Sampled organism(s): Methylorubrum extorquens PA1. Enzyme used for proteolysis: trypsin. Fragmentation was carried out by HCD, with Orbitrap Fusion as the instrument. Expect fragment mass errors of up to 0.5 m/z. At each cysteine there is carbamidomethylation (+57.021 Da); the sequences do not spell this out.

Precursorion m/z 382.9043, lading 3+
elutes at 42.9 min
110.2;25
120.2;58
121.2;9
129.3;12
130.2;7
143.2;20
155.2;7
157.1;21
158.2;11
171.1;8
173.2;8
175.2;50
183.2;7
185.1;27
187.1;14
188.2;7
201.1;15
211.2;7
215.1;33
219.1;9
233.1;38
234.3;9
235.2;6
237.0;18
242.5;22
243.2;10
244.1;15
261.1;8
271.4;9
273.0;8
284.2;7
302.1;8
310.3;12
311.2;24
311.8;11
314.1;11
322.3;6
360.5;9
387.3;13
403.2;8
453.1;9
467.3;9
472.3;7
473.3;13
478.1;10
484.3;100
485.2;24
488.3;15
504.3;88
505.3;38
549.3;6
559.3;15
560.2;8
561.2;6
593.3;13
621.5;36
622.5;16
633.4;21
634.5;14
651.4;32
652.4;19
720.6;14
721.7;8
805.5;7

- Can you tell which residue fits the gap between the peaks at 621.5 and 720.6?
  Observed difference: 99.1. Matching residue: valine (V). Residue mass: 99.1.

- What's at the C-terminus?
  That is arginine (R).

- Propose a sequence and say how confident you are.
  LEAIVHPLVR, very high

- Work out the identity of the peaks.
  110.2 imm H, 157.1 y1-H2O, 175.2 y1, 215.1 a2, 243.2 b2, 311.2 y5(2+), 314.1 b3, 387.3 y3, 453.1 y8(2+), 467.3 y4-NH3, 484.3 y4, 485.2 y4 M+1, 621.5 y5, 622.5 y5 M+1, 720.6 y6, 721.7 y6 M+1

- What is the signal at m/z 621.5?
  What appears at m/z 621.5 is y5, namely the last 5 residues (HPLVR), charge 1+.

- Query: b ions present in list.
  b2 and b3.